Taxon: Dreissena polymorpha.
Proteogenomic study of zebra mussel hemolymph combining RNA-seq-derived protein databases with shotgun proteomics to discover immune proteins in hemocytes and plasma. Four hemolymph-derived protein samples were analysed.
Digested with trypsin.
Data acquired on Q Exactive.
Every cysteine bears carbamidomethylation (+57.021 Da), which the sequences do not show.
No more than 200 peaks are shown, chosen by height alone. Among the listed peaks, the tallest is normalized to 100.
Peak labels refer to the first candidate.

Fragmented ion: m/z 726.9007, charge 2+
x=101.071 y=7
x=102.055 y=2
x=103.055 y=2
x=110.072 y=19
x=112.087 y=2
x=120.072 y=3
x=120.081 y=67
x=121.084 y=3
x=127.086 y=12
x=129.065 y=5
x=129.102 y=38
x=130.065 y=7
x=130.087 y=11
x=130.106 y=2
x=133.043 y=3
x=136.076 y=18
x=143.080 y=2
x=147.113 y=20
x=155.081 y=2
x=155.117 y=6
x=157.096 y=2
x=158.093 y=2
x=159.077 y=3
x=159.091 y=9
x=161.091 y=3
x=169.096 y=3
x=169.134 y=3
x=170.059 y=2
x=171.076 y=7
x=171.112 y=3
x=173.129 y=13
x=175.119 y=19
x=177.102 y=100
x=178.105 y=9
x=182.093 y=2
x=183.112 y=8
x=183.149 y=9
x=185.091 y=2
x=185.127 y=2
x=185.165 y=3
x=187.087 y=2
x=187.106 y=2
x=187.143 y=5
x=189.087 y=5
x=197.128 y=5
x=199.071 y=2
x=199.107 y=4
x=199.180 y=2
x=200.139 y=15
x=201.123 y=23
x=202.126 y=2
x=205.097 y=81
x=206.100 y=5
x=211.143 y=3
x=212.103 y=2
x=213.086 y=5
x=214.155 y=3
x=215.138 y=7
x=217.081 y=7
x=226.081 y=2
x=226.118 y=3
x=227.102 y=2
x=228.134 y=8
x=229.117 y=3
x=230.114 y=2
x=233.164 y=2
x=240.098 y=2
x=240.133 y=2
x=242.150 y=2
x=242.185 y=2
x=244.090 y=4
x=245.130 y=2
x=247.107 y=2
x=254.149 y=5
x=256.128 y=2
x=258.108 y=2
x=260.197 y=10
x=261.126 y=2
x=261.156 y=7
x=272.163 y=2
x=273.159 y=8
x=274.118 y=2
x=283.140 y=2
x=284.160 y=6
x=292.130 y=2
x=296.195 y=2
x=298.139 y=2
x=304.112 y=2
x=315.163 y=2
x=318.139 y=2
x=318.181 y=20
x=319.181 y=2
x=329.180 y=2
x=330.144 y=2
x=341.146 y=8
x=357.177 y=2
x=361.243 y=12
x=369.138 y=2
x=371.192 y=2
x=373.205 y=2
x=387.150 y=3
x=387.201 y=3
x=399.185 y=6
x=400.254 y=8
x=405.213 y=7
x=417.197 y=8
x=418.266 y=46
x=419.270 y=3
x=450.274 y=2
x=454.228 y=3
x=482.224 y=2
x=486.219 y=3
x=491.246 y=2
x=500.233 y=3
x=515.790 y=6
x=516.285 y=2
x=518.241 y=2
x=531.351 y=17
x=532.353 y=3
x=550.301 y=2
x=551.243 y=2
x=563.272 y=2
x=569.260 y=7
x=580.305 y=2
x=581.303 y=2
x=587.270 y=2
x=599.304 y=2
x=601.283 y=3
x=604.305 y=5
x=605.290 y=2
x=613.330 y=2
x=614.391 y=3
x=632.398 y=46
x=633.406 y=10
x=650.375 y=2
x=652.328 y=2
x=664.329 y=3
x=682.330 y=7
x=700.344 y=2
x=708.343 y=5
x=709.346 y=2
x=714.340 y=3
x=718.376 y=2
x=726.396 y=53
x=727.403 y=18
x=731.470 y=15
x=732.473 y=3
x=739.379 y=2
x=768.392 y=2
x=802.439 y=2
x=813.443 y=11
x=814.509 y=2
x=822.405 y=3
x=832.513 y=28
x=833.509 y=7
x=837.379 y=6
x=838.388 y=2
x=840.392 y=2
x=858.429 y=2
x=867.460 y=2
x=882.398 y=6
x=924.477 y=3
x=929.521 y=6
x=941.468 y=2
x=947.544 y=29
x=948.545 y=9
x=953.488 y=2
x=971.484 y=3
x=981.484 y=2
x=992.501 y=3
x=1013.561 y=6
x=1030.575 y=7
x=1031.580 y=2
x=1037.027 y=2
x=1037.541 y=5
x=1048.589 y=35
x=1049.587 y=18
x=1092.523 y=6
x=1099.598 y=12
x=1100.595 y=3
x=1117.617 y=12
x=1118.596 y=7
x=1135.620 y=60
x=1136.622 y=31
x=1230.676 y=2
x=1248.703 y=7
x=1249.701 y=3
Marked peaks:
120.081 imm. F
121.084 imm. F iso1
129.102 y1-H2O
130.087 y1-NH3
130.106 y1-H2O iso1
147.113 y1
159.077 int GT
161.091 int ST-CO
171.076 int ST-H2O
171.112 int IG
173.129 int LS-CO
177.102 a2
178.105 a2 iso1
183.112 int LS-H2O
187.087 b2-H2O
187.143 int TI-CO
189.087 int ST
197.128 int TI-H2O
199.071 int TD-H2O
201.123 int LS
202.126 int LS iso1
205.097 b2
206.100 b2 iso1
215.138 int TI
217.081 int TD
242.185 y2-H2O
254.149 int TIG-H2O
260.197 y2
272.163 int TIG
304.112 int STD
318.181 b3
319.181 b3 iso1
361.243 y3
373.205 int TIGT
387.201 b4-H2O
400.254 y4-H2O
405.213 b4
417.197 int LSTD
418.266 y4
419.270 y4 iso1
515.790 y10-H2O++
516.285 y10-NH3++
531.351 y5
532.353 y5 iso1
614.391 y6-H2O
632.398 y6
633.406 y6 iso1
731.470 y7
732.473 y7 iso1
814.509 y8-H2O
832.513 y8
929.521 y9-H2O
947.544 y9
948.545 y9 iso1
1030.575 y10-H2O
1031.580 y10-H2O iso1
1048.589 y10
1049.587 y10 iso1
1117.617 y11-H2O
1118.596 y11-NH3
1135.620 y11
1136.622 y11 iso1
1248.703 y12
1249.701 y12 iso1
Likeliest peptide: GFLSTDTVTIGTLK (confidence 99%)
Modified residues: none
Chemical formula: C65H109N15O22
Calculated mass: 1451.7872 Da
Precursor mass error: -0.2 ppm
Protein match: Peptidase A1 domain-containing protein (DPMN_011432, A0A9D4S1U7)
Protein positions: 140-153
Measured neutral mass: 1451.787 Da
Residues the ladder does not order: G1-F2